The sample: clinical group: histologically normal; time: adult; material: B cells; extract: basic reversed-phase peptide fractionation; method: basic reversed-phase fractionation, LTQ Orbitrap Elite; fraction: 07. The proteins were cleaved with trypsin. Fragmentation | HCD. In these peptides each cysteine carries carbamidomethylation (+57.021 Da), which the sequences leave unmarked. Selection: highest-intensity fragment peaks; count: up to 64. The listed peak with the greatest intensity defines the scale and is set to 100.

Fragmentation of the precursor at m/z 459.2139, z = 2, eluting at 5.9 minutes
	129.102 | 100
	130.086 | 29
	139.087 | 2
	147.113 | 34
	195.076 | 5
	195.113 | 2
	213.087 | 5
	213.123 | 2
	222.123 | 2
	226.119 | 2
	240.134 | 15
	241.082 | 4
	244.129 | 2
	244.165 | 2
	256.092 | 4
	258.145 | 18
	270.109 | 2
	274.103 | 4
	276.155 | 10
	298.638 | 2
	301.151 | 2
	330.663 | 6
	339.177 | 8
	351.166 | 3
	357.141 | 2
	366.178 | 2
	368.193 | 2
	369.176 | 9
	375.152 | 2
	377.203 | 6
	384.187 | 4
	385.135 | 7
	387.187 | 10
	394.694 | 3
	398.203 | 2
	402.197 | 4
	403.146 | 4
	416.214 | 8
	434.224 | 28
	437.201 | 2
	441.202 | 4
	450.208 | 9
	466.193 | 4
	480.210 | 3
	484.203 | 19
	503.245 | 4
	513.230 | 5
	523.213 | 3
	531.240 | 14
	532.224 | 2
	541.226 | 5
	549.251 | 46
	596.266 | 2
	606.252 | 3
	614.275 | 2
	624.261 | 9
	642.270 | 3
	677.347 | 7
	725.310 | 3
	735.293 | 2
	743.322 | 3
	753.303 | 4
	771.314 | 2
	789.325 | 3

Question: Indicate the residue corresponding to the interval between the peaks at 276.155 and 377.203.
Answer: The gap equals 101.048 and corresponds to threonine (T), which has a residue mass of 101.048.

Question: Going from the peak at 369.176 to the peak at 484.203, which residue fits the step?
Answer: For a gap of 115.027, the match is aspartate (D), with residue mass 115.027.

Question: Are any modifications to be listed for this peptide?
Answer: The answer is yes: cyclisation to pyroglutamate on the N-terminus.

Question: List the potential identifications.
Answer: [Gln->pyro-Glu]-QEKDGTEK
Confidence: 99%

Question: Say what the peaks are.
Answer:
* 129.102 = y1-H2O
* 130.086 = y1-NH3
* 147.113 = y1
* 213.087 = a2
* 241.082 = b2
* 244.129 = internal KD
* 256.092 = internal DGT-H2O
* 258.145 = y2-H2O
* 274.103 = internal DGT
* 276.155 = y2
* 301.151 = internal KDG
* 330.663 = y6-NH3++
* 339.177 = y6++
* 351.166 = b3-H2O
* 369.176 = b3
* 377.203 = y3
* 394.694 = y7-H2O++
* 402.197 = internal KDGT
* 403.146 = internal DGTE
* 416.214 = y4-H2O
* 434.224 = y4
* 450.208 = parent-H2O++
* 466.193 = b4-H2O
* 484.203 = b4
* 513.230 = a5
* 523.213 = b5-H2O
* 531.240 = y5-H2O
* 532.224 = y5-NH3
* 541.226 = b5
* 549.251 = y5
* 614.275 = a6
* 624.261 = b6-H2O
* 642.270 = b6
* 677.347 = y6
* 743.322 = a7
* 753.303 = b7-H2O
* 771.314 = b7

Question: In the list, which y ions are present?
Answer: y1, y2, y3, y4, y5 and y6.

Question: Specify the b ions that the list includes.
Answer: b2, b3, b4, b5, b6 and b7.

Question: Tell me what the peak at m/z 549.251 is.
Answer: m/z 549.251 = y5; the last 5 residues (DGTEK), charge 1+.